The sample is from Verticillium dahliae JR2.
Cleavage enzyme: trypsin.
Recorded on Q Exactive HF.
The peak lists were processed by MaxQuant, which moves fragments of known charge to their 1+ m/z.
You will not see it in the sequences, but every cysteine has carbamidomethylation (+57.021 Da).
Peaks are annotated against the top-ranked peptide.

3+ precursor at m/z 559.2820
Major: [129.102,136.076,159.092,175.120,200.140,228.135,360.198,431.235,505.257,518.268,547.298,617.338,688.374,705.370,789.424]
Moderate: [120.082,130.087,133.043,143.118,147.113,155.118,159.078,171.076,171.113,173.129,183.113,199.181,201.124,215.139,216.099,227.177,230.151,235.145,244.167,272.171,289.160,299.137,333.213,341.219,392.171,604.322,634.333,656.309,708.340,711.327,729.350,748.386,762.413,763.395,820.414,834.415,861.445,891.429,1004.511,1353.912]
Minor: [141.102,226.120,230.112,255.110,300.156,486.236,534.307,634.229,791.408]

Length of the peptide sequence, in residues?
15 residues.

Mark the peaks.
175.12 y1 +R; 392.17 y3 +CG; 505.26 y4 +I; 604.32 y5 +V; 705.37 y6 +T; 834.42 y7 +E; 729.35 b7; 486.24 b9++ +LE; 711.33 b7-H2O; 634.33 b12-NH3++; 159.08 a2; 300.16 int. EVA; 133.04 immonium C(cam)

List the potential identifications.
EGKEVADLETVICGR
Confidence: very strong, 99%